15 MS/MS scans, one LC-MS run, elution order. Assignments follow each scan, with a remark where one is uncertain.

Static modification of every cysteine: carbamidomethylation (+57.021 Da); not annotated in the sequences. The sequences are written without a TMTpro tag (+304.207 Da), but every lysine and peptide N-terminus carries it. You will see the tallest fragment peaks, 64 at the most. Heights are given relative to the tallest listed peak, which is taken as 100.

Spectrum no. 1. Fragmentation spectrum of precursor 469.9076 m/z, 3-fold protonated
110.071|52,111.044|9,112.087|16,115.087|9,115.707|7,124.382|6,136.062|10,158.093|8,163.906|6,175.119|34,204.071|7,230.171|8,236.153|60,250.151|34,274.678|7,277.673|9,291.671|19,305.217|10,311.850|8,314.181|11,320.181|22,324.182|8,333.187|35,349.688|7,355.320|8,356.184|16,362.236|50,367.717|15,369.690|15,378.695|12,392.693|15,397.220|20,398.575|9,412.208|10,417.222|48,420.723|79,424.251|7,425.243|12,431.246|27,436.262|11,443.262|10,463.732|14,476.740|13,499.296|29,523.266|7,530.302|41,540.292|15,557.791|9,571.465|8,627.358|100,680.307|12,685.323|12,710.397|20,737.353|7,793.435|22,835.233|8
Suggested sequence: GHTT(ph)PIGNAR
Confidence in the match: 55%
Could also be: GHT(ph)TPIGNAR, 45%
Positional isomers that this scan does not fully resolve.
Protein match: Phosphatase and actin regulator 4 (PHACTR4, Q8IZ21)
Identified fragments under the best match: 110.071: imm(H), 112.087: imm(R-NH3), 158.093: y1-NH3, 175.119: y1, 250.151: b2++, 291.671: b3-H2O++, 305.217: cleaved tag, 314.181: y6++, 362.236: b1, 417.222: y4, 499.296: b2, 530.302: y5, 627.358: y6, 710.397: y7-H3PO4

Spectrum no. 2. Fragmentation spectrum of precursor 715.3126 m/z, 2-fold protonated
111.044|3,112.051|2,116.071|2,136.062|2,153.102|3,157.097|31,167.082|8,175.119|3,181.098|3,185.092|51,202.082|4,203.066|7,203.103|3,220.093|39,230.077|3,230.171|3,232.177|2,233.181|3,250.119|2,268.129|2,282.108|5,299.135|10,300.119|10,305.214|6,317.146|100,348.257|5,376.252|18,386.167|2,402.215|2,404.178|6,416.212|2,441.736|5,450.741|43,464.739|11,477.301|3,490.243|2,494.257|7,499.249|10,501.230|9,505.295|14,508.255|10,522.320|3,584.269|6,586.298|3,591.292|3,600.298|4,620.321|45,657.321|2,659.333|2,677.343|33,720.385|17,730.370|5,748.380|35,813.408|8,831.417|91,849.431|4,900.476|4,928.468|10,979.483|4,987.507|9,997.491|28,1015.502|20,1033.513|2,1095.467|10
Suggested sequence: AEDGAT(ph)PSPSN
Confidence in the match: 99%
Error: +0.8 ppm; Explained intensity: 74%; Bond coverage: 9 of 10; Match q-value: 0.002; Protein match: Myristoylated alanine-rich C-kinase substrate (MARCKS, P29966)
Identified fragments: 157.097: internal PS-CO, 167.082: internal PS-H2O, 185.092: internal PS, 202.082: y2-H2O, 203.066: y2-NH3, 220.093: y2, 299.135: y3-H2O, 300.119: y3-NH3, 305.214: cleaved tag, 317.146: y3, 348.257: a1, 376.252: b1, 386.167: y4-H2O, 404.178: y4, 477.301: a2, 501.230: y5, 505.295: b2, 584.269: y6-H3PO4, 620.321: b3, 659.333: b4-H2O, 677.343: b4, 720.385: a5, 730.370: b5-H2O, 748.380: b5, 831.417: b6-H3PO4, 928.468: b7-H3PO4, 1015.502: b8-H3PO4, 1095.467: b8-H2O

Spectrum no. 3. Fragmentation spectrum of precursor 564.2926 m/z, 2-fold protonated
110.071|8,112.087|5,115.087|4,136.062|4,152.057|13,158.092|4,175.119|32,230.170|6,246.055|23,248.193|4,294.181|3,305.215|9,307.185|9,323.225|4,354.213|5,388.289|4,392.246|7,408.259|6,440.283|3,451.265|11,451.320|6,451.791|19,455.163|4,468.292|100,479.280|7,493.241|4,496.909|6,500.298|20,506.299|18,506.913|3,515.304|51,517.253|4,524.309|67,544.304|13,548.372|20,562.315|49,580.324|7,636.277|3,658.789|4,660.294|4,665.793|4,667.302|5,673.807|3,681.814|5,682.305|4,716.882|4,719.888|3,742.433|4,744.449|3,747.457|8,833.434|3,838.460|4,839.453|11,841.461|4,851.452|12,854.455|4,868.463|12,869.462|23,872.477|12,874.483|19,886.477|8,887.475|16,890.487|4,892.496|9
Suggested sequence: SST(ph)PPVR
Confidence in the match: 90%
Error: -0.2 ppm; Explained intensity: 38%; Bond coverage: 4 of 6; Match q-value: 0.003; Protein match: Pecanex-like protein 3 (PCNX3, Q9H6A9)
Identified fragments: 112.087: imm(R-NH3), 158.092: y1-NH3, 175.119: y1, 294.181: internal PPV, 305.215: cleaved tag, 354.213: y3-NH3, 392.246: b1, 451.265: y4-NH3, 468.292: y4, 479.280: b2, 515.304: p-H3PO4++, 562.315: b3-H3PO4, 660.294: b3

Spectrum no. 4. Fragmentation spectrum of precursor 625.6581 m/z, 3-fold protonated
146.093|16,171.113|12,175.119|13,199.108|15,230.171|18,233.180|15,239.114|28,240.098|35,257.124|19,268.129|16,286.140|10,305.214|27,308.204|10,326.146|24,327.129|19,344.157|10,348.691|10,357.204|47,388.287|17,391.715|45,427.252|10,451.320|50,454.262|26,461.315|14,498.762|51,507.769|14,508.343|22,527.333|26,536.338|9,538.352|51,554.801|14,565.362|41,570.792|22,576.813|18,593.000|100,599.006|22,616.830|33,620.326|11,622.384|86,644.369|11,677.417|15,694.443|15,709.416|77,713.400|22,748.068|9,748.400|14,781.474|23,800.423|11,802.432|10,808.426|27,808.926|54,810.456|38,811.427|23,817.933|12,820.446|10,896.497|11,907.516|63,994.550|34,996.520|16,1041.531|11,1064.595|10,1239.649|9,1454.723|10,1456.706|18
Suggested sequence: RHDS(ph)VDSGVSK
Confidence in the match: 99%
Error: -1.0 ppm; Explained intensity: 35%; Bond coverage: 7 of 10; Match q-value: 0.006; Protein match: Vasculin-like protein 1 (GPBP1L1, Q9HC44)
Identified fragments: 305.214: cleaved tag, 348.691: b3-NH3++, 357.204: b3++, 391.715: b4-H3PO4++, 451.320: y1, 461.315: b1, 498.762: b6-H3PO4++, 538.352: y2, 570.792: b8-H3PO4++, 593.000: p-H3PO4+++, 620.326: b9-H3PO4++, 677.417: y4-NH3, 694.443: y4, 713.400: b3, 781.474: y5, 896.497: y6, 996.520: b6-H3PO4, 1064.595: y8-H3PO4, 1239.649: b9-H3PO4

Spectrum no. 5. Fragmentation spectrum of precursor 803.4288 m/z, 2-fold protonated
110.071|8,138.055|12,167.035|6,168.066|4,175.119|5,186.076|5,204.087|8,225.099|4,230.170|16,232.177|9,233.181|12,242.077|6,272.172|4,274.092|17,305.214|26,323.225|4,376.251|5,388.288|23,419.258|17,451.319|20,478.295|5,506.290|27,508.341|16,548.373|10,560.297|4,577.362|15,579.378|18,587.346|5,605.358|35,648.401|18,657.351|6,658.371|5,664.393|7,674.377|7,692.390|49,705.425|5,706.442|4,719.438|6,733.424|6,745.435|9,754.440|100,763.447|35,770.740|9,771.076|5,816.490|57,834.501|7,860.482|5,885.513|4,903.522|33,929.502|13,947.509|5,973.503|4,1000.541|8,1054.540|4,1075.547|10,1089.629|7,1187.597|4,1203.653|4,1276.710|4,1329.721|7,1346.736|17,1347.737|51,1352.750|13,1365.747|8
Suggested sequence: NSVSPAS(ph)AGK
Confidence in the match: 99%
Error: +0.6 ppm; Explained intensity: 56%; Bond coverage: 8 of 9; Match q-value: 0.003; Protein match: Protein LYRIC (MTDH, Q86UE4)
Identified fragments: 305.214: cleaved tag, 419.258: b1, 451.319: y1, 478.295: a2, 506.290: b2, 508.341: y2, 577.362: a3, 579.378: y3, 587.346: b3-H2O, 605.358: b3, 648.401: y4-H3PO4, 664.393: a4, 674.377: b4-H2O, 692.390: b4, 719.438: y5-H3PO4, 754.440: p-H3PO4++, 816.490: y6-H3PO4, 860.482: b6, 903.522: y7-H3PO4, 929.502: b7-H3PO4, 1000.541: b8-H3PO4, 1089.629: y9-H3PO4, 1187.597: y9

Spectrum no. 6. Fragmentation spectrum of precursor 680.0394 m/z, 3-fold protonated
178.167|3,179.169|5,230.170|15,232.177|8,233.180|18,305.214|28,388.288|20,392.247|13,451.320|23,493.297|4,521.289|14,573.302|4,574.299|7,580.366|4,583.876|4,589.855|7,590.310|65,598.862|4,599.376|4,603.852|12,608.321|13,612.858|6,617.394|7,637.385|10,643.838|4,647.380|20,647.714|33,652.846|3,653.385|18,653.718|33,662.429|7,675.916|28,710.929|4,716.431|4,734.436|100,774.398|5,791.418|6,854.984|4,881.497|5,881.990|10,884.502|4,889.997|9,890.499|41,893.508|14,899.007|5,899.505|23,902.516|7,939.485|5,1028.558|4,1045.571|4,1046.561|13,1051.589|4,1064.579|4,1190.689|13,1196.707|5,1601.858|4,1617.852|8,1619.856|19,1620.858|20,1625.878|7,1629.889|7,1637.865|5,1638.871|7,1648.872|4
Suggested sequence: SES(ph)PSKPGEK
Confidence in the match: 75%
Could also be: SESPS(ph)KPGEK, 20%
Positional isomers that this scan does not fully resolve.
Protein match: Isoform 5 of Calpastatin (CAST, P20810-5)
Identified fragments under the best match: 305.214: cleaved tag, 392.247: b1, 451.320: y1, 493.297: a2, 521.289: b2, 580.366: y2, 583.876: y5++, 590.310: b3-H3PO4, 603.852: b6-H3PO4++, 617.394: internal PSK, 637.385: y3, 643.838: b6-H2O++, 647.380: p-H3PO4+++, 647.714: p-H3PO4+++ isotope, 652.846: b6++, 675.916: y7++, 716.431: y4-H2O, 734.436: y4, 774.398: b5-H3PO4

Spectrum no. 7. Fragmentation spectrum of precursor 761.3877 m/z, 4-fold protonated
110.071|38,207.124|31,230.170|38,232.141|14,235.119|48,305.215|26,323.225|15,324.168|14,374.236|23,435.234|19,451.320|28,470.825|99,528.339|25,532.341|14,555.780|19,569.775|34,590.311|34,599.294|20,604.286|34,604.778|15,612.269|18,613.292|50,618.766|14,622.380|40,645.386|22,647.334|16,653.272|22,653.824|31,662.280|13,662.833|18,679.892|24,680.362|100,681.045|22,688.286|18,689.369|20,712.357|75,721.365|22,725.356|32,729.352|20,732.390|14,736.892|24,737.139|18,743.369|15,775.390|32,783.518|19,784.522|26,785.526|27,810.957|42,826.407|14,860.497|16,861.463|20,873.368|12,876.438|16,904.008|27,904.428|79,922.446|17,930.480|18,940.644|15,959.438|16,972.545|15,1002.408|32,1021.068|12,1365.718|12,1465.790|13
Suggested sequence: no confident match

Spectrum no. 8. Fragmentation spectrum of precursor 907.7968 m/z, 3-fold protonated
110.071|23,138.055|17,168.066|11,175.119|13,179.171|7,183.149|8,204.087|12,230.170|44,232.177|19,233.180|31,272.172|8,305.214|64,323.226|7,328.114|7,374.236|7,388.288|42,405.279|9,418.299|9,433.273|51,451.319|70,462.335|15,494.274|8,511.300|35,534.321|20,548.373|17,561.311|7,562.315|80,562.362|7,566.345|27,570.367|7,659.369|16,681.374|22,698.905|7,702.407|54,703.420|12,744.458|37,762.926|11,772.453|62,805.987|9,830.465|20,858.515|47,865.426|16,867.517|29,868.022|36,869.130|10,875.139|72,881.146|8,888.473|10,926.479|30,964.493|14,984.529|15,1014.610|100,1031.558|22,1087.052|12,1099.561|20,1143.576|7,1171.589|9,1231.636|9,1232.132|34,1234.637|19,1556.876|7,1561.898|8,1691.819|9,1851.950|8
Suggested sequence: QEPIPDDQKVS(ph)DDDK
Confidence in the match: 99%
Error: -1.5 ppm; Explained intensity: 49%; Bond coverage: 10 of 14; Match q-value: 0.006; Protein match: Protein LYRIC (MTDH, Q86UE4)
Identified fragments: 305.214: cleaved tag, 328.114: internal PDD, 405.279: a1, 433.273: b1, 451.319: y1, 534.321: a2, 562.315: b2, 566.345: y2, 659.369: b3, 681.374: y3, 698.905: y7-H3PO4++, 744.458: a4, 762.926: y8-H3PO4++, 772.453: b4, 830.465: b9++, 865.426: y5-H3PO4, 875.139: p-H3PO4+++, 888.473: internal PDDQK, 926.479: y11-H3PO4++, 964.493: y6-H3PO4, 984.529: b6, 1031.558: y13-H3PO4++, 1087.052: b14-H3PO4++, 1099.561: b7, 1851.950: y11-H3PO4

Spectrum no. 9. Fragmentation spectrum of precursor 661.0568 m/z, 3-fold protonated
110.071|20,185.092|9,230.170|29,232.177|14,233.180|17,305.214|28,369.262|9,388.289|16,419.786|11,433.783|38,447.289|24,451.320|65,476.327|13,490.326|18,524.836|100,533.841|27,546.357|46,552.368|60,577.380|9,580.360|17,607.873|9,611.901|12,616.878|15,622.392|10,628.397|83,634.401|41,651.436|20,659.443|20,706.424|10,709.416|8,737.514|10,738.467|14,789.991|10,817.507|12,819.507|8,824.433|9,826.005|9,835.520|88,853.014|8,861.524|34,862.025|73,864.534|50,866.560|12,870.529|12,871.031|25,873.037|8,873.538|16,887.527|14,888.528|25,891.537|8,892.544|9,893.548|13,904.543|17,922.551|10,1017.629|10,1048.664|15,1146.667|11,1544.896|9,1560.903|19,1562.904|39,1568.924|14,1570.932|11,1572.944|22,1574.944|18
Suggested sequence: KEIS(ph)PSVTK
Confidence in the match: 99%
Error: +0.4 ppm; Explained intensity: 43%; Bond coverage: 8 of 8; Protein match: RING1 and YY1-binding protein (RYBP, Q8N488)
Identified fragments: 185.092: internal PS, 305.214: cleaved tag, 369.262: b1++, 433.783: b2++, 451.320: y1, 490.326: b3++, 524.836: b4-H3PO4++, 552.368: y2, 616.878: b6-H3PO4++, 628.397: p-H3PO4+++, 651.436: y3, 737.514: b1, 738.467: y4, 817.507: y5-H2O, 835.520: y5, 866.560: b2, 904.543: y6-H3PO4, 1017.629: y7-H3PO4, 1048.664: b4-H3PO4, 1146.667: y8-H3PO4

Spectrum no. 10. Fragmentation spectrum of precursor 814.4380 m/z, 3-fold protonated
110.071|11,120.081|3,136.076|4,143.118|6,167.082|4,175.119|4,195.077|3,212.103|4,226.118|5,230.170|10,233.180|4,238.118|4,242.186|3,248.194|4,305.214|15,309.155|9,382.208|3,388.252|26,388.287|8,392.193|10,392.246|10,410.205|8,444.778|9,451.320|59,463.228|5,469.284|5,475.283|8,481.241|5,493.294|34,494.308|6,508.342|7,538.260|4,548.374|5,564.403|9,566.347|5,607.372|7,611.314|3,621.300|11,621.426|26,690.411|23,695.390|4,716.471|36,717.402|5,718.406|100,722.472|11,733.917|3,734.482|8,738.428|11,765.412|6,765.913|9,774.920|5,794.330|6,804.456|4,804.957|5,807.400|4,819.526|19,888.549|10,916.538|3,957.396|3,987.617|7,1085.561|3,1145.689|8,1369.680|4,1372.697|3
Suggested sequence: STPQPPNTAGTVS(ph)PTGIK
Confidence in the match: 99%
Error: +2.5 ppm; Explained intensity: 58%; Bond coverage: 8 of 17; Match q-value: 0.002; Protein match: Transcription factor SOX-6 (SOX6, P35712)
Identified fragments: 212.103: internal PN, 226.118: internal PQ, 305.214: cleaved tag, 309.155: internal PPN, 392.246: b1, 410.205: internal PPNT, 444.778: y6-H3PO4++, 451.320: y1, 475.283: b2-H2O, 481.241: internal PPNTA, 493.294: b2, 494.308: y7-H3PO4++, 538.260: internal PPNTAG, 564.403: y2, 621.426: y3, 690.411: a4, 718.406: b4, 722.472: y4, 819.526: y5, 888.549: y6-H3PO4, 987.617: y7-H3PO4, 1145.689: y9-H3PO4

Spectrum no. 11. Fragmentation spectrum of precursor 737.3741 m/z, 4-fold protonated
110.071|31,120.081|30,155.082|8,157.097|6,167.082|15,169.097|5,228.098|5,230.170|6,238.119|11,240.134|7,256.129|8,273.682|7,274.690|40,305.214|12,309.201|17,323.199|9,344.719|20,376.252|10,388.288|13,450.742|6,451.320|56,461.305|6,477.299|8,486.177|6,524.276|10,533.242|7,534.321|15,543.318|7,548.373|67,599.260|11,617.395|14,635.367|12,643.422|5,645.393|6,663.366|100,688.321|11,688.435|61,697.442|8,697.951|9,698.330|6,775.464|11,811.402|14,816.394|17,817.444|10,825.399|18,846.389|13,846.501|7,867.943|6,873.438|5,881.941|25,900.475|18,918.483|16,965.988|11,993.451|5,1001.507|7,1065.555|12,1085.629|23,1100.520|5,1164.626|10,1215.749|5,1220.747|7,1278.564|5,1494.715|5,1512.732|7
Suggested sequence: ATGEPGTFVCTSHLPAAASAS(ph)PK with an M+1 precursor
Confidence in the match: 99%
Explained intensity: 78%; Bond coverage: 16 of 22; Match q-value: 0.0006; Protein match: MICAL-like protein 2 (MICALL2, Q8IY33)
Identified fragments: 110.071: imm(H), 120.081: imm(F), 155.082: internal PG, 169.097: internal PA, 238.119: internal PGT-H2O, 240.134: internal PAA, 256.129: internal PGT, 274.690: y2++, 305.214: cleaved tag, 309.201: y3-H3PO4++, 344.719: y4-H3PO4++, 376.252: b1, 451.320: y1, 477.299: b2, 486.177: internal CTSH, 534.321: b3, 543.318: y9-H3PO4++, 548.373: y2, 617.395: y3-H3PO4, 635.367: a4, 663.366: b4, 688.435: y4-H3PO4, 775.464: y5-H3PO4, 816.394: b13-H2O++, 817.444: b6, 825.399: b13++, 846.501: y6-H3PO4, 873.438: y5, 881.941: b14++, 900.475: b7-H2O, 918.483: b7, 965.988: b16++, 1001.507: b17++, 1065.555: b8, 1085.629: y9-H3PO4, 1164.626: b9, 1494.715: b12-H2O, 1512.732: b12

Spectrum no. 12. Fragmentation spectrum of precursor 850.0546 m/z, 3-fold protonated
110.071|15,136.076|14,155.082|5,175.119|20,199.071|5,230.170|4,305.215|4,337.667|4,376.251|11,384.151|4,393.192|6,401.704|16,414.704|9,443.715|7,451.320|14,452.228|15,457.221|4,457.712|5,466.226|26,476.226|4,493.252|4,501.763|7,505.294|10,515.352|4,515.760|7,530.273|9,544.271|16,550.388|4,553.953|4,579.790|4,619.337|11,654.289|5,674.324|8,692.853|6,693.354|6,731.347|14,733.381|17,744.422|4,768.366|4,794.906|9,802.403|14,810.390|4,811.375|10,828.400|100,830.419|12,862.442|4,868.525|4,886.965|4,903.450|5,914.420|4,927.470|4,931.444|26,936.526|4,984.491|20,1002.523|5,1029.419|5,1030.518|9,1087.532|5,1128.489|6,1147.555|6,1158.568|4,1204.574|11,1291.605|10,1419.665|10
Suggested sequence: AENNS(ph)EVGASGYGVPGPTWDR with an M+1 precursor
Confidence in the match: 99%
Explained intensity: 61%; Bond coverage: 16 of 20; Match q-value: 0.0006; Protein match: ATP-dependent RNA helicase A (DHX9, Q08211)
Identified fragments: 136.076: imm(Y), 155.082: internal PG, 175.119: y1, 305.215: cleaved tag, 337.667: y5++, 376.251: b1, 414.704: y7++, 476.226: y3, 505.294: b2, 619.337: b3, 654.289: internal PGPTWD, 674.324: y5, 731.347: y6, 733.381: b4, 802.403: b5-H3PO4, 810.390: y7-H2O, 811.375: y7-NH3, 828.400: y7, 927.470: y8, 931.444: b6-H3PO4, 984.491: y9, 1029.419: b6, 1030.518: b7-H3PO4, 1087.532: b8-H3PO4, 1128.489: b7, 1147.555: y10, 1158.568: b9-H3PO4, 1204.574: y11, 1291.605: y12, 1419.665: y14

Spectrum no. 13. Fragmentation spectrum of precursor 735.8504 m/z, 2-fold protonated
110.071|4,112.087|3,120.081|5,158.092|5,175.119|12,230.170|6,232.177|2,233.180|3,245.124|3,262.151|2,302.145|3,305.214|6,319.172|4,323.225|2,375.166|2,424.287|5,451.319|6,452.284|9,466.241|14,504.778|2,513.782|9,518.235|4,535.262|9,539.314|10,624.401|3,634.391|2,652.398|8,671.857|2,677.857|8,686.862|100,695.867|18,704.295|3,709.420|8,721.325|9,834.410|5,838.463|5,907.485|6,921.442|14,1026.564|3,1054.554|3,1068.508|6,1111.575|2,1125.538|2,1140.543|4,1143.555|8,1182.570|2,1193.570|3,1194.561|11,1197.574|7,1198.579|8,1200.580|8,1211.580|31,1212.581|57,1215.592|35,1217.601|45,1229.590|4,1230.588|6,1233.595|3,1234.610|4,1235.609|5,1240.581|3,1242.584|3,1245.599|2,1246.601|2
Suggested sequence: FSLGES(ph)FGSR
Confidence in the match: 99%
Error: -1.0 ppm; Explained intensity: 43%; Bond coverage: 9 of 9; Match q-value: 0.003; Protein match: ADP-ribosylation factor GTPase-activating protein 2 (ARFGAP2, Q8N6H7)
Identified fragments: 112.087: imm(R-NH3), 120.081: imm(F), 158.092: y1-NH3, 175.119: y1, 245.124: y2-NH3, 262.151: y2, 302.145: y3-NH3, 305.214: cleaved tag, 319.172: y3, 424.287: a1, 452.284: b1, 466.241: y4, 535.262: y5-H3PO4, 539.314: b2, 624.401: a3, 634.391: b3-H2O, 652.398: b3, 686.862: p-H3PO4++, 709.420: b4, 721.325: y7-H3PO4, 834.410: y8-H3PO4, 838.463: b5, 907.485: b6-H3PO4, 921.442: y9-H3PO4, 1054.554: b7-H3PO4, 1111.575: b8-H3PO4

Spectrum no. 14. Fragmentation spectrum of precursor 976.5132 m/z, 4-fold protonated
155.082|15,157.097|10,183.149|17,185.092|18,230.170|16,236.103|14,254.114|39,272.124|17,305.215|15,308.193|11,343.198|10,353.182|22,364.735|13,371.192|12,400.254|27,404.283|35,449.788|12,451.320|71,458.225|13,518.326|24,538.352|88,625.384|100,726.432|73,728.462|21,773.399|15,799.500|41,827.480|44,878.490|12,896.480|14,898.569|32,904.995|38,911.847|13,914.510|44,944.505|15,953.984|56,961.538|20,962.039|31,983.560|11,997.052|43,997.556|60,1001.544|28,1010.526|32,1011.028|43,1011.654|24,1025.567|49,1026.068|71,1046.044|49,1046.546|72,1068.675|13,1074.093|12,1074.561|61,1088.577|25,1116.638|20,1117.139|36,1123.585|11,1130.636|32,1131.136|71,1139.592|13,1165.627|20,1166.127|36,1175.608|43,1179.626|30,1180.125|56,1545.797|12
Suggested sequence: VGGPLAVLGPS(ph)RSSEDLAGPLPSSVSSSSTTSSK
Confidence in the match: 40%
Could also be: VGGPLAVLGPSRS(ph)SEDLAGPLPSSVSSSSTTSSK, 35%; VGGPLAVLGPSRSS(ph)EDLAGPLPSSVSSSSTTSSK, 25%
Positional isomers that this scan does not fully resolve.
Protein match: SH2B adapter protein 1 (SH2B1, Q9NRF2)
Identified fragments under the best match: 155.082: internal GP, 157.097: internal PS-CO, 185.092: internal PS, 254.114: internal PSS-H2O, 272.124: internal PSS, 305.215: cleaved tag, 371.192: internal PSSV, 404.283: b1, 451.320: y1, 458.225: internal PSSVS, 518.326: b3, 538.352: y2, 625.384: y3, 726.432: y4, 728.462: b5, 773.399: y13++, 799.500: b6, 827.480: y5, 898.569: b7, 904.995: b16-H3PO4++, 914.510: y6, 953.984: b16++, 961.538: b17-H3PO4++, 962.039: b17-H3PO4++ isotope, 997.052: b18-H3PO4++, 997.556: b18-H3PO4++ isotope, 1001.544: y7, 1010.526: b17++, 1011.028: b17++ isotope, 1011.654: b8, 1025.567: b19-H3PO4++, 1026.068: b19-H3PO4++ isotope, 1046.044: b18++, 1046.546: b18++ isotope, 1068.675: b9, 1074.093: b20-H3PO4++, 1074.561: b19++, 1088.577: y8, 1130.636: b21-H3PO4++, 1131.136: b21-H3PO4++ isotope, 1175.608: y9, 1179.626: b21++, 1180.125: b21++ isotope, 1545.797: y13

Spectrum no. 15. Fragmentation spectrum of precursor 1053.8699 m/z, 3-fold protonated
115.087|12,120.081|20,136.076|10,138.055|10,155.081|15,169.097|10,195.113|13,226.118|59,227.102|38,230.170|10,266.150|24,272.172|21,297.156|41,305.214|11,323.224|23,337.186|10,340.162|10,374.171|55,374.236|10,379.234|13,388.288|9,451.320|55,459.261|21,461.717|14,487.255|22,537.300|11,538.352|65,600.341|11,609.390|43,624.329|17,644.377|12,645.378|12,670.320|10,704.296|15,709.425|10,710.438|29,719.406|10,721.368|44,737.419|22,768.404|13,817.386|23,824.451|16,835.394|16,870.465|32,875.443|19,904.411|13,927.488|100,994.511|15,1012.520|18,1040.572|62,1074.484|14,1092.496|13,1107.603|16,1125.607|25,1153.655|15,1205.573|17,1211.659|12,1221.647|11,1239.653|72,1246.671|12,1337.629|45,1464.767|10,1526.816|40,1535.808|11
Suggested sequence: S(ph)YSISSTLNPQAPEFILGCTASK
Confidence in the match: 95%
Error: +0.7 ppm; Explained intensity: 73%; Bond coverage: 11 of 22; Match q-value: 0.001; Protein match: Ubiquitin carboxyl-terminal hydrolase 10 (USP10, Q14694)
Identified fragments: 120.081: imm(F), 136.076: imm(Y), 169.097: internal AP, 226.118: internal PQ, 227.102: internal PE, 297.156: internal PQA, 305.214: cleaved tag, 340.162: internal NPQ, 374.171: internal PEF, 451.320: y1, 487.255: internal PEFI, 537.300: b2-H3PO4, 538.352: y2, 600.341: internal PEFIL, 609.390: y3, 624.329: b3-H3PO4, 670.320: internal PQAPEF, 704.296: b3-H2O, 710.438: y4, 737.419: b4-H3PO4, 817.386: b4-H2O, 824.451: b5-H3PO4, 835.394: b4, 870.465: y5, 904.411: b5-H2O, 927.488: y6, 1012.520: b7-H3PO4, 1040.572: y7, 1092.496: b7-H2O, 1125.607: b8-H3PO4, 1153.655: y8, 1205.573: b8-H2O, 1239.653: b9-H3PO4, 1337.629: b9, 1464.767: b11-H3PO4, 1526.816: y11, 1535.808: b12-H3PO4

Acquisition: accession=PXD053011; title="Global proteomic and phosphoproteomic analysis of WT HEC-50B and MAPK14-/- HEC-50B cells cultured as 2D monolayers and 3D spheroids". In terms of species, the sample is from Homo sapiens. Sample details: strain: HEC-50B; material: cells; time: 12 days culture; extract: phosphopeptides (Fe-NTA enrichment); mixed conditions: wild type and MAPK14 knockout, 2D monolayer and 3D spheroid; fraction: 1. Digestion protease: trypsin. Instrument and fragmentation method: Orbitrap Exploris 480, HCD.